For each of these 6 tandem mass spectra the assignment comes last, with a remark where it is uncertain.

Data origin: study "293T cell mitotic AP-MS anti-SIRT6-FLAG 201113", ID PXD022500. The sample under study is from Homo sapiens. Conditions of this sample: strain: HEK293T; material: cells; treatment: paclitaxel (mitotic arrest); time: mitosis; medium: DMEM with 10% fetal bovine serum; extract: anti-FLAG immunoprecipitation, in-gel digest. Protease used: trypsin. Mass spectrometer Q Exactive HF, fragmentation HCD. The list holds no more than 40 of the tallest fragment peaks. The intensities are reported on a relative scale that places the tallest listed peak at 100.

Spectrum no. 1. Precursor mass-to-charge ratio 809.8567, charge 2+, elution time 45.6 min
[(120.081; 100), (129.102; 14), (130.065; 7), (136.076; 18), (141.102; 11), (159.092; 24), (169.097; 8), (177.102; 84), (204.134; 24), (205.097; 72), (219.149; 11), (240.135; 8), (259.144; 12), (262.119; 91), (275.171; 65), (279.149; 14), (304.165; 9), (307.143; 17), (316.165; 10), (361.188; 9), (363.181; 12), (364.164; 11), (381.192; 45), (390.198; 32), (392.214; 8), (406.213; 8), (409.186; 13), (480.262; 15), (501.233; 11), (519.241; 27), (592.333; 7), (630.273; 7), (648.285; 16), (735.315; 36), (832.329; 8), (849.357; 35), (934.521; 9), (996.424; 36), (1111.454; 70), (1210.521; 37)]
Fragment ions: none made
Shortlist: no reliable match

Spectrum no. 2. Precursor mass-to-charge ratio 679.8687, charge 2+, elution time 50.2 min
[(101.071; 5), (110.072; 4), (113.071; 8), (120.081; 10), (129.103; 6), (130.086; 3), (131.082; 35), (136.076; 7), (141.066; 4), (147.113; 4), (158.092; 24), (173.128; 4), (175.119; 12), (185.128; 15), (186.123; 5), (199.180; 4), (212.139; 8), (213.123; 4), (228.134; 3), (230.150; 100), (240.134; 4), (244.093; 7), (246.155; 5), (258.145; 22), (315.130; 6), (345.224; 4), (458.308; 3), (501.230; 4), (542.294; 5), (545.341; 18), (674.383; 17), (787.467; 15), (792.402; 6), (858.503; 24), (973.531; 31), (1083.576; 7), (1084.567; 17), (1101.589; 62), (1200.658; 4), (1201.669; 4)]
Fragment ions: 175.12 (y1) | 246.16 (y2) | 345.22 (y3) | 458.31 (y4) | 545.34 (y5) | 674.38 (y6) | 787.47 (y7) | 858.50 (y8) | 973.53 (y9) | 1101.59 (y10) | 1200.66 (y11) | 258.15 (b2) | 501.23 (b4) | 158.09 (y1-17) | 1083.58 (y10-18) | 1084.57 (y10-17) | 542.29 (y10-18^2) | 240.13 (b2-18) | 131.08 (a1) | 230.15 (a2) | 185.13 (int. AL) | 228.13 (int. VQ) | 244.09 (int. QD) | 315.13 (int. QDA) | 101.07 (immonium Q) | 1201.67 (y11 13C)
Shortlist:
- [Carbamidomethyl]-TVQDALESLVAR	fair, 65%

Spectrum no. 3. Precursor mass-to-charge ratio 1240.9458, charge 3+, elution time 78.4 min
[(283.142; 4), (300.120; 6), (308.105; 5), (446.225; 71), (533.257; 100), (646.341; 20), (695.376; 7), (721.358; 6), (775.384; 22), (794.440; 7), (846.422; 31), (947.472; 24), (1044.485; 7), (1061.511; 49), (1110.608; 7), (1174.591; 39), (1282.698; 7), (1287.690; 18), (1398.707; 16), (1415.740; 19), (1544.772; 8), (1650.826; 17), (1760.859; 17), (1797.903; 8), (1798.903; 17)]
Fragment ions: 446.23 (y4) | 533.26 (y5) | 646.34 (y6) | 775.38 (y7) | 846.42 (y8) | 947.47 (y9) | 1061.51 (y10) | 1174.59 (y11) | 1287.69 (y12) | 1415.74 (y13) | 1544.77 (y14) | 794.44 (b8) | 1650.83 (b15) | 1797.90 (b16) | 1044.49 (y10-17) | 1398.71 (b13-18) | 300.12 (int. SPD) | 308.11 (int. C[Carbamidomethyl]F) | 1798.90 (b16 13C)
Shortlist:
- VKDGPPSLTTIC[Carbamidomethyl]FYAFYNTEQLLNTAEISPDSK selected as M+1	tentative, 60%
- VKDGPPSLTTIC[Carbamidomethyl]FYAFYN[Deamidated]TEQLLNTAEISPDSK	speculative, 30%
The 1 Da shift has two readings: isotope or deamidation.
Protein's organism: Homo sapiens

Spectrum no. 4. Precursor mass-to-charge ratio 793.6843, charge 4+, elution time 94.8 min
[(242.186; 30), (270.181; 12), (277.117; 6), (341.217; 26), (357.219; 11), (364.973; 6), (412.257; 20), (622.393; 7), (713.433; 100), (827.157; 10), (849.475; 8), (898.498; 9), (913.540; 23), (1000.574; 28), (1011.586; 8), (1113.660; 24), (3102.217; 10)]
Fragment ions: 713.43 (y6) | 357.22 (y6^2) | 913.54 (y8) | 1000.57 (y9) | 1113.66 (y10) | 849.48 (y16^2) | 270.18 (b2) | 341.22 (b3) | 412.26 (b4) | 622.39 (b6) | 898.50 (b8) | 1011.59 (b9) | 242.19 (a2) | 277.12 (int. FE)
Shortlist:
- [Carbamidomethyl]-LVAAPLFELYDNAPGYGPIISSLPQLLSR	tentative, 40%

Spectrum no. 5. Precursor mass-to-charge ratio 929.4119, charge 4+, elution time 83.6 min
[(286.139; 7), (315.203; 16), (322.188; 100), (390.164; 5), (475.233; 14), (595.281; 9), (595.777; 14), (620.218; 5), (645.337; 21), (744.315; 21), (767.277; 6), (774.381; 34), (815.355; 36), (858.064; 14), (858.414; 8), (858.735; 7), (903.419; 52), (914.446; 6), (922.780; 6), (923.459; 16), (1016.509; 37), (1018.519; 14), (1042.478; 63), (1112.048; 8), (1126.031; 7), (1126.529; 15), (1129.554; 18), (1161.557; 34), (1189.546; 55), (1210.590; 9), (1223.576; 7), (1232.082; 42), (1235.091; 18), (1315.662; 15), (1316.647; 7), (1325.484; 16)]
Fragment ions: 315.20 (y3) | 475.23 (y4) | 645.34 (y6) | 774.38 (y7) | 903.42 (y8) | 1016.51 (y9) | 1315.66 (y12) | 744.32 (b6) | 815.36 (b7) | 1042.48 (b9) | 1189.55 (b10) | 595.28 (b10^2) | 1161.56 (a10) | 286.14 (int. VDA) | 390.16 (int. PYE) | 620.22 (int. PYEDD)
Shortlist:
- DRVDEEALNFPYEDDFDN[Deamidated]DVDALLEEGLC[Carbamidomethyl]APK	fair, 80%
- DRVDEEALNFPYEDDFDNDVDALLEEGLC[Carbamidomethyl]APK selected as M+1	speculative, 10%
The 1 Da shift has two readings: isotope or deamidation.
Protein's organism: Homo sapiens

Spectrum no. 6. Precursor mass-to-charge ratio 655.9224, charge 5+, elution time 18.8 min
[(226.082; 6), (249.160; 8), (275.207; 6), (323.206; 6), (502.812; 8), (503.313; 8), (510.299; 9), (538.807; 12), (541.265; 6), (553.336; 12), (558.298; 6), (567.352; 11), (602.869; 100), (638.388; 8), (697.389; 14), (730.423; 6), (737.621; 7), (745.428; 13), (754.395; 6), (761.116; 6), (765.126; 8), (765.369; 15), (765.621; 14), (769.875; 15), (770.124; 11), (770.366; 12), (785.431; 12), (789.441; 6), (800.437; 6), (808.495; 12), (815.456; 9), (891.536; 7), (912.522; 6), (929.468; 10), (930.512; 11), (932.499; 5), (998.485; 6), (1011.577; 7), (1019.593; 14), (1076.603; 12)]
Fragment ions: 697.39 (y6) | 1019.59 (y9) | 510.30 (y9^2) | 745.43 (y13^2) | 770.37 (b7-17)
Shortlist:
- SLENETLNKEEDC[Carbamidomethyl]HSPTSK[Carbamidomethyl]PPKPDQPLK	speculative, 20%
- SLENETLNKEEDC[Carbamidomethyl]HSPTSKPPK[Carbamidomethyl]PDQPLK	speculative, 10%
Same sequence; the site is what is uncertain.